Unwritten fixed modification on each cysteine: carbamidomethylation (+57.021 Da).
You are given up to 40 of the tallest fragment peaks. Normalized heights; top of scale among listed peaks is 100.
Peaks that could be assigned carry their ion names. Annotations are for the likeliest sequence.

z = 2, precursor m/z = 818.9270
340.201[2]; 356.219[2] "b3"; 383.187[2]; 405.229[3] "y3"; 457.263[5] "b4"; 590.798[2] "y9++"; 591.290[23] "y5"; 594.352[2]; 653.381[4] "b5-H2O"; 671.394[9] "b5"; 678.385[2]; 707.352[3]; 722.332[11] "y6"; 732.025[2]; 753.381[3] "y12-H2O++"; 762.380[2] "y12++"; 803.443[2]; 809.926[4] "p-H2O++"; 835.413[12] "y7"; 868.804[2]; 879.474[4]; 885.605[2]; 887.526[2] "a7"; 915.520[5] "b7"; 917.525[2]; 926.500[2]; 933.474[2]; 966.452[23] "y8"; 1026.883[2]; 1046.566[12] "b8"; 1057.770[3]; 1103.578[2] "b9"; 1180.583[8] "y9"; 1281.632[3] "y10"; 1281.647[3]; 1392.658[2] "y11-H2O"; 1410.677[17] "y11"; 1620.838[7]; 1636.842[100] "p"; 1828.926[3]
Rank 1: IIETK(+86.04)MLMGEVMR
Probability correct: 90%
Modified residues: hydroxyisobutyrylation on K5; Chemical formula: C70H125N17O21S3; Mass error: -0.2 ppm; Explained intensity: 85%; Bond coverage: 10 of 12; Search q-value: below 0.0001; Source protein: V-type proton ATPase subunit D (Atp6v1d, P57746); Location: 51-63; Measured neutral mass: 1635.839 Da

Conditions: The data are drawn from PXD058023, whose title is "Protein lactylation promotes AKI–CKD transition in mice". Derived from Mus musculus. Conditions of this sample: material: kidney. The enzyme used for digestion was trypsin. Instrument: timsTOF Pro. Fragments with a clear isotope pattern were recalculated as singly charged ions.